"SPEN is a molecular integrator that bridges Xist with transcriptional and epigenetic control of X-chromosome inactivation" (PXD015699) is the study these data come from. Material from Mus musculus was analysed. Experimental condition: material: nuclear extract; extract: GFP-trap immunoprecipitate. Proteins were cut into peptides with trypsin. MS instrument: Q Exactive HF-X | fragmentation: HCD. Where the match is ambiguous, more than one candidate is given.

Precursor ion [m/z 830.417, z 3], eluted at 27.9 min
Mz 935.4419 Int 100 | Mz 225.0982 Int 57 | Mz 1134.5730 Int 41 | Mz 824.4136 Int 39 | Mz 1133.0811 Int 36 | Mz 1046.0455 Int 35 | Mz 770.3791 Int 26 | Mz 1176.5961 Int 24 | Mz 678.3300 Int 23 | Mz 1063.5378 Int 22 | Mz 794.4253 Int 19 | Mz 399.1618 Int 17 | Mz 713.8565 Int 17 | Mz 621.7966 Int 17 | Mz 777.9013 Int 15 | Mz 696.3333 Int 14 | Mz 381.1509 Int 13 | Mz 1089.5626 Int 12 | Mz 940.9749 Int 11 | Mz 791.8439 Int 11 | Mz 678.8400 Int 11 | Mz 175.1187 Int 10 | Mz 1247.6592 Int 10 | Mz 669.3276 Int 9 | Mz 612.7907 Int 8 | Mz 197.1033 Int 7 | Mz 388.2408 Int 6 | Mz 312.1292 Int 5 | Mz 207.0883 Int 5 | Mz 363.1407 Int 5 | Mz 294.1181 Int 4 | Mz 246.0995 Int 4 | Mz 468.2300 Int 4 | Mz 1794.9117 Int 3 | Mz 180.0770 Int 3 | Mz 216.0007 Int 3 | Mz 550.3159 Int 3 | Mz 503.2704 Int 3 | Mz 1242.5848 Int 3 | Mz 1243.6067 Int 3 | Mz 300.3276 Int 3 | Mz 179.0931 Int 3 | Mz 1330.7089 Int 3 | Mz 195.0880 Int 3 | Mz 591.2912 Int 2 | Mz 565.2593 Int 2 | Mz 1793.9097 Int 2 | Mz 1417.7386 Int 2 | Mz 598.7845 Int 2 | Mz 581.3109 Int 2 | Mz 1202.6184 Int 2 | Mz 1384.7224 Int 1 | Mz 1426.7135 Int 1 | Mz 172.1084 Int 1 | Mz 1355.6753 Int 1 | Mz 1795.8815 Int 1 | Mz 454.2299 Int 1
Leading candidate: HSSSPLSPGGPTHLAKPTATSSSER [0.99]
Theoretical neutral mass: 2488.2306 Da; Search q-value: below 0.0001; Protein: Nuclear receptor corepressor 2 (Ncor2, Q9WU42); Position in protein: 1743-1767; Organism: Mus musculus; Precursor neutral mass: 2488.229 Da
Interpreted peaks: 175.1187 (y1), 565.2593 (y5), 935.4419 (y9), 468.2300 (y9^2), 1063.5378 (y10), 1134.5730 (y11), 1247.6592 (y12), 1384.7224 (y13), 1793.9097 (y18), 940.9749 (y19^2), 1046.0455 (y21^2), 1089.5626 (y22^2), 1133.0811 (y23^2), 1176.5961 (y24^2), 225.0982 (b2), 312.1292 (b3), 399.1618 (b4), 696.3333 (b7), 1242.5848 (b13), 621.7966 (b13^2), 1355.6753 (b14), 678.3300 (b14^2), 1426.7135 (b15), 713.8565 (b15^2), 777.9013 (b16^2), 207.0883 (b2-H2O), 294.1181 (b3-H2O), 381.1509 (b4-H2O), 591.2912 (b6-H2O), 612.7907 (b13-H2O^2), 669.3276 (b14-H2O^2), 197.1033 (a2), 824.4136 (prec-H2O^3), 1794.9117 (y18 isotope)